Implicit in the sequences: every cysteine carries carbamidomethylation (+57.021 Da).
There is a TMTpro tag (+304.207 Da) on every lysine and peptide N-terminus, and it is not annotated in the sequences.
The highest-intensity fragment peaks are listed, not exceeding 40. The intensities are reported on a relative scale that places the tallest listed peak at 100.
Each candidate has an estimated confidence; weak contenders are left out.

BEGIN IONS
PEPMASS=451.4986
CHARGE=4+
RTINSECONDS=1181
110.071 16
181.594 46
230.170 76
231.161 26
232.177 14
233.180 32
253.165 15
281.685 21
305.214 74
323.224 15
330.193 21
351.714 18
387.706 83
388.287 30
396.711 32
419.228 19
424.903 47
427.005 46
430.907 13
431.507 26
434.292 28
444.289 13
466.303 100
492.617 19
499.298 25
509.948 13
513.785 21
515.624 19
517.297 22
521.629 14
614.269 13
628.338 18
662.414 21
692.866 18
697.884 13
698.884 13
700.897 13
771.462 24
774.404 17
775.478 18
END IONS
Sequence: RES(ph)DIRPNK (high, 99%)
Theoretical neutral mass: 1801.9697 Da; Error: -2.4 ppm; Matched intensity: 37%; Bonds covered: 3 of 8; Protein match: [F-actin]-monooxygenase MICAL2 (Mical2, Q8BML1); Precursor neutral mass: 1801.965 Da; Order taken from the database: E2-D4, I5-R6, P7-K9
Fragment annotation: 662.414 (y3); 466.303 (y5^2); 231.161 (b1^2); 434.292 (y1-NH3); 330.193 (b3-H3PO4^2); 774.404 (b4-H3PO4); 387.706 (b4-H3PO4^2); 427.005 (p-H3PO4^4); 305.214 (tag ion)

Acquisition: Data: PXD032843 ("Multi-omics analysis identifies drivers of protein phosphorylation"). Source organism: Mus musculus. Conditions of this sample: strain: Collaborative Cross strains (mixed in multiplex); material: heart; treatment: fasted 6 hours; extract: Fe-NTA phosphopeptide enrichment; multiplexed samples: male and female mice of 58 Collaborative Cross strains plus pooled reference. Digestion protease: trypsin. The peptide ions were fragmented by HCD.